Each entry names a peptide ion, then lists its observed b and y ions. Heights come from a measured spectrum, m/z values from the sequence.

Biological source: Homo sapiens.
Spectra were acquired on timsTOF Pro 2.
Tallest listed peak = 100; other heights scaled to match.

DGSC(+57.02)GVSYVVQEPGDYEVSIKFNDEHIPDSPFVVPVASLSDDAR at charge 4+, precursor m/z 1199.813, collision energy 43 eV
477.140   15 [b5]
515.762   100 [y10²⁺]
563.242   30 [y5]
565.296   78 [y11²⁺]
576.208   63 [b6]
614.830   16 [y12²⁺]
663.240   51 [b7]
676.326   16 [y6]
763.358   67 [y7]
826.304   36 [b8]
925.372   21 [b9]
1024.440   16 [b10]
1030.516   55 [y10]
1129.585   33 [y11]
1135.518   37 [b21²⁺]
1152.499   61 [b11]
1228.653   19 [y12]
1281.542   51 [b12]
1472.774   15 [y14]

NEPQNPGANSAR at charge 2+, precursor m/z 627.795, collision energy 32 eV
246.156   38 [y2]
447.231   68 [y4]
469.204   8 [b4]
518.268   53 [y5]
575.290   43 [y6]
583.247   45 [b5]
672.342   100 [y7]
786.385   59 [y8]
914.444   31 [y9]
922.401   37 [b9]
1011.497   29 [y10]

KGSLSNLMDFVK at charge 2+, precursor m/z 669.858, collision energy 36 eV
386.240   69 [b4]
393.250   100 [y3]
508.277   69 [y4]
587.315   15 [b6]
639.317   51 [y5]
700.399   53 [b7]
752.401   32 [y6]
831.439   37 [b8]
946.466   84 [b9]
953.476   42 [y8]
1066.560   32 [y9]
1093.535   14 [b10]
1192.603   86 [b11]
1210.614   27 [y11]